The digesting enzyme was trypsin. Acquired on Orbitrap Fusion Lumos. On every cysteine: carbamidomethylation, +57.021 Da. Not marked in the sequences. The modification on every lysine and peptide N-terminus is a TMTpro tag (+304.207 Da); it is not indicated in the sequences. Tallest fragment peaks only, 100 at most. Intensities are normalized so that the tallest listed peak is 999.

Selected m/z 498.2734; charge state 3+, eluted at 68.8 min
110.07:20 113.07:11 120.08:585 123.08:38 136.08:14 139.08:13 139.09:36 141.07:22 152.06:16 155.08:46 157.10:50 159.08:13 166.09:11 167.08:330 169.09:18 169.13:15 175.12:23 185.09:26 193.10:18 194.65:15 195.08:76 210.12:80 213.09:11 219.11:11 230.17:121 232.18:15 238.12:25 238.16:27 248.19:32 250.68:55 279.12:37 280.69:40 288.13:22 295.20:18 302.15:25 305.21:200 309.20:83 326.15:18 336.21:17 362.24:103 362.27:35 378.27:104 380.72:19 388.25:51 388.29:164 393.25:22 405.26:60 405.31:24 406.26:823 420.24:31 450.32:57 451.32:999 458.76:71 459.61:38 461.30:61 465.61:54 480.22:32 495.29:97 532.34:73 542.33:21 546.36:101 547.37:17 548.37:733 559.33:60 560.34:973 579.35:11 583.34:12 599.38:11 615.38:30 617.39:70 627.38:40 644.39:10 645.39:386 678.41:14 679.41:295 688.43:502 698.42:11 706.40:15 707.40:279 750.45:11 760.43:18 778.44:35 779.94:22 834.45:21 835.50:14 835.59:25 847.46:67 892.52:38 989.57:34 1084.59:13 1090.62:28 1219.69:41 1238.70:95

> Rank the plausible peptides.
TPGFAS[Phospho]PK
Match probability: 99%

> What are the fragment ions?
451.32 = y1; 548.37 = y2; 406.26 = b1; 560.34 = b3; 707.40 = b4; 778.44 = b5; 617.39 = y3-H3PO4; 309.20 = y3-H3PO4++; 688.43 = y4-H3PO4; 835.50 = y5-H3PO4; 892.52 = y6-H3PO4; 989.57 = y7-H3PO4; 495.29 = y7-H3PO4++; 542.33 = b3-H2O; 760.43 = b5-H2O; 847.46 = b6-H3PO4; 378.27 = a1; 532.34 = a3; 679.41 = a4; 750.45 = a5; 465.61 = prec-H3PO4+++; 155.08 = int PG; 219.11 = int FA; 302.15 = int PGF; 120.08 = F immonium; 305.21 = cleaved tag

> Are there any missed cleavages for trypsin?
No site was missed.

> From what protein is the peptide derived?
Nuclear pore complex protein Nup153 (Nup153, E9Q3G8), residues 610 to 617.